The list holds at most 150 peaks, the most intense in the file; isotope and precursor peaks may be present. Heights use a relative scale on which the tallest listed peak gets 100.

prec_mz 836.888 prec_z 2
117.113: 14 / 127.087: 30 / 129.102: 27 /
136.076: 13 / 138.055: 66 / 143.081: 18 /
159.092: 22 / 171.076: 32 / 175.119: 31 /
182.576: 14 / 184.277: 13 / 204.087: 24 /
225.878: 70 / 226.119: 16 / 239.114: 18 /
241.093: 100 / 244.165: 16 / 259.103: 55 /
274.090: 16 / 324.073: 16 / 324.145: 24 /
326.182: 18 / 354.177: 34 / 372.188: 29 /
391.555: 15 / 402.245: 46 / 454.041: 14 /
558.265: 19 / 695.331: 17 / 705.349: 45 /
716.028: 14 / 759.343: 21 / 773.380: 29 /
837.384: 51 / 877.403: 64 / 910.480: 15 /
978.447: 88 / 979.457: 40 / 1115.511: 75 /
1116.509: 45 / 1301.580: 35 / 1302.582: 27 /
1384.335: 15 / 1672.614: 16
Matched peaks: imm W = 159.092 | y1 = 175.119 | int. HT = 239.114 | b2-H2O = 241.093 | b2 = 259.103 | int. WH = 324.145 | b3-H2O = 354.177 | b3 = 372.188 | y3 = 402.245 | b4 = 558.265 | b5 = 695.331 | y6 = 705.349 | y8 = 877.403 | y9 = 978.447 | y9 iso1 = 979.457 | y10 = 1115.511 | y10 iso1 = 1116.509 | y11 = 1301.580 | y11 iso1 = 1302.582
Rank 1: (+57.02)-NSLWHTGDTSDQVR [medium]
Precursor neutral mass: 1671.761 Da

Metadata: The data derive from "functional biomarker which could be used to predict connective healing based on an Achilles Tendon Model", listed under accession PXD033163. Sample organism: Homo sapiens. Tendon biopsies from patients with acute Achilles tendon rupture taken during surgical repair were profiled by label-free proteomics to find proteins prognostic of good versus poor 1-year patient-reported and functional outcome. The candidate eEF2 was then studied by gene silencing in fibroblasts. Sample conditions: material: Achilles tendon biopsy; clinical group: acute Achilles tendon rupture; method: C18 nanoLC, Q Exactive HF, data-dependent HCD. Digestion enzyme: trypsin. The fragments were produced by HCD.